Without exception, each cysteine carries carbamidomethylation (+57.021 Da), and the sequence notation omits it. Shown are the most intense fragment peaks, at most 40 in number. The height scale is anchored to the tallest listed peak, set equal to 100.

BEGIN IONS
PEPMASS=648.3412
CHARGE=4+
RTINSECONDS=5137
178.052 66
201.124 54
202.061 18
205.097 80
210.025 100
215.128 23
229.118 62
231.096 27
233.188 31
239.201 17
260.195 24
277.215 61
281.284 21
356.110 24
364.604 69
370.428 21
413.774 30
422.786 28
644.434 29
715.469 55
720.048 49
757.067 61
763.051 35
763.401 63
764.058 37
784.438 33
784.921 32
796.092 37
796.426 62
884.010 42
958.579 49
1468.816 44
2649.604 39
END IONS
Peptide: GFVEEDFAKVAEYFDKAVTIALK (prob. 0.90)
Elemental formula: C122H184N26O36
Monoisotopic mass: 2589.3367 Da
Mass error: -0.4 ppm
Bonds covered: 9 of 22
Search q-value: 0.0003
Measured neutral mass: 2589.336 Da
Annotated peaks:
260.195 → y2
644.434 → y6
715.469 → y7
958.579 → y9
1468.816 → y13
784.438 → y14++
884.010 → y16++
720.048 → y19+++
796.092 → y21+++
205.097 → b2
413.774 → y8-NH3++
796.426 → y21+++ 13C

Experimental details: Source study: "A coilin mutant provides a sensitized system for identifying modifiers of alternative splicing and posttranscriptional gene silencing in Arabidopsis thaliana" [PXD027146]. Species of origin: Arabidopsis thaliana. Proteins were digested with trypsin. The fragmentation method was HCD, and the measurements were made on Q Exactive.